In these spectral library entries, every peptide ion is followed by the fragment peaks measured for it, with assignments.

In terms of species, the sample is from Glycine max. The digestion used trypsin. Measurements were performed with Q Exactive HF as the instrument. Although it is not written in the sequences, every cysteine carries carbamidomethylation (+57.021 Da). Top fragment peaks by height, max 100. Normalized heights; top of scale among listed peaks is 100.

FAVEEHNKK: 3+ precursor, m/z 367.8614
84.045 2 immonium E-H2O
84.081 11 immonium K-NH3
86.097 3
102.056 2 immonium E
103.055 2
110.072 5 immonium H
120.081 100 immonium F
129.102 8 y1-H2O
130.086 5 y1-NH3
143.118 24 internal AV-CO
147.113 6 y1
157.134 1
171.113 7 internal AV
175.120 1
191.118 11 a2
201.123 6 internal VE-CO
219.113 3 b2
226.119 2
229.118 3 internal VE
243.145 2 internal NK
252.109 3 internal HN
267.109 1 internal EH
275.207 1 y2
319.175 1 y5-H2O^2+
378.141 2 internal EEH-H2O
380.203 2 internal HNK
383.696 1 y6-H2O^2+
384.195 2
389.250 4 y3
396.150 2 internal EEH
442.234 2 y7^2+
477.755 2 y8^2+
510.192 2 internal EEHN
526.310 3 y4
621.265 1
637.338 1 y5-H2O
638.279 2
655.350 4 y5
766.386 2 y6-H2O
784.394 8 y6
Probability: 99%

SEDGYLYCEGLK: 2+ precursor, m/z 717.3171
101.071 3
102.055 5 immonium E
119.050 1
120.081 2
126.055 9
128.118 4
129.102 15 y1-H2O
130.086 8 y1-NH3
133.043 1 immonium C(cam)
136.076 48 immonium Y
143.118 2
144.065 1
147.113 14 y1
154.050 7
156.113 100
171.076 11
171.113 1
173.055 1
175.119 3
189.087 34 a2
199.071 3 b2-H2O
207.112 8
213.087 6
217.082 19 b2
221.092 2
230.150 3
235.107 8
237.123 4
240.134 1
243.109 1
248.160 14
249.160 4
257.160 1
260.197 1 y2
265.118 8
277.155 1
284.137 1
290.082 1
290.114 1
293.113 3
307.128 3
308.126 1
317.218 11 y3
324.101 1
332.108 6 b3
334.177 3 internal GYL
335.124 5
336.119 7 internal DGY
347.102 7 internal CEG
348.155 1
359.191 5
371.118 3 b4-H2O
376.150 4
377.201 1
389.128 4 b4
410.170 1
419.157 1
428.182 1
428.248 1 y4-H2O
432.188 1
446.260 5 y4
449.201 1 internal DGYL
450.150 1
460.184 1 internal CEGL
505.194 4
506.187 4
510.163 1 internal YCEG
524.195 3
529.229 1
534.178 1 b5-H2O
540.265 6
588.224 1
595.251 1
606.298 10
607.291 4
684.333 5
734.333 1
752.345 12
769.353 14 y6
815.437 2
853.391 1
882.437 10 y7
896.412 12
902.463 3
1016.456 1
1045.490 1
1059.467 1
1101.551 2
1102.534 5
1103.521 3
1160.503 2
1188.500 4
1217.550 6 y10
1218.536 4
1280.565 8
1281.543 4
Probability: 99%

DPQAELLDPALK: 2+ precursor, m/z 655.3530
101.071 54 immonium Q
102.055 11 immonium E
110.072 35
115.087 7
116.071 3
120.081 12
125.071 3
129.066 3
129.102 23 y1-H2O
130.065 8
130.086 13 y1-NH3
136.076 19
141.102 6
143.118 7
147.113 21 y1
153.102 3
155.081 4
157.133 6
159.091 8
166.061 3
167.081 4
167.093 3
169.097 21
170.060 3
171.113 9
173.128 7
175.119 9
181.097 3
183.076 5
183.113 5
183.148 3
185.092 29 a2
185.128 3
185.165 3
187.072 2
195.073 9 b2-H2O
195.090 4
196.060 4
198.123 4
199.107 3
199.180 2
200.102 5
200.139 3
201.087 4
201.123 6
210.025 3
213.086 17 b2
215.138 3
218.150 2
219.116 3
221.103 3
222.087 3
226.118 19
228.134 4
230.113 8
235.143 5
239.113 12
242.186 3 y2-H2O
245.097 5
246.180 5
260.196 19 y2
264.097 2
282.180 15 internal PAL
284.124 6 internal DPA
297.154 6 internal PQA
306.107 7
312.118 3
314.170 3 internal AEL
323.135 12 b3-H2O
329.145 3 internal QAE
331.233 5 y3
341.145 22 b3
354.140 4
394.176 2
397.206 5 internal LDPA
402.234 8
412.182 15 b4
425.202 3
426.199 4 internal PQAE
428.286 100 y4
480.255 7
510.291 3
541.225 10 b5
543.312 13 y5
593.341 6
602.328 3
611.274 3
652.324 3
717.341 3
730.392 4
767.383 4
769.478 10 y7
863.496 5
880.500 3
898.521 12 y8
923.523 3
969.561 18 y9
1069.579 9
1080.578 4
1097.605 3
Probability: 99%